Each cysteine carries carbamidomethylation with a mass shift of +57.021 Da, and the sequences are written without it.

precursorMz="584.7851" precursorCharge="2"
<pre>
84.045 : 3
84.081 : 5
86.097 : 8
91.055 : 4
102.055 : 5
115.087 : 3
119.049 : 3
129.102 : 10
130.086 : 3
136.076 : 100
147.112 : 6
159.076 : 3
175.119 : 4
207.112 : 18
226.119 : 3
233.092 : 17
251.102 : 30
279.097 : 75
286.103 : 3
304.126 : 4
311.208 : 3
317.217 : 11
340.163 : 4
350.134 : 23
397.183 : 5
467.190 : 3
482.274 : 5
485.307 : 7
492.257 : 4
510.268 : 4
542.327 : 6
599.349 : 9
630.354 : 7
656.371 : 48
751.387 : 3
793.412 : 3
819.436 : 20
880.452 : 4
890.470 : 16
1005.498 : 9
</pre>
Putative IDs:
  YDAYGGGPAGLK, probability 0.99
Chemical formula: C53H77N13O17
Mass error: -0.3 ppm
Explained intensity: 78%
Bond coverage: 9 of 11
Measured neutral mass: 1167.556 Da
Order not fixed by the main ion series: P8-A9, G10-L11
Ions assigned:
84.081 imm. K-NH3
86.097 imm. L/I
129.102 y1-H2O
130.086 y1-NH3
136.076 imm. Y
147.112 y1
226.119 int. GPA
251.102 a2
279.097 b2
317.217 y3
350.134 b3
485.307 y5
542.327 y6
599.349 y7
656.371 y8
819.436 y9
890.470 y10
1005.498 y11

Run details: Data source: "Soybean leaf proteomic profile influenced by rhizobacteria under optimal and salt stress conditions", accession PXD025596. Sample: Glycine max. Sample details: material: leaf; setting: growth chamber, vermiculite; time: 28 days after planting. Proteins were digested with trypsin. Analysis was carried out on Q Exactive HF.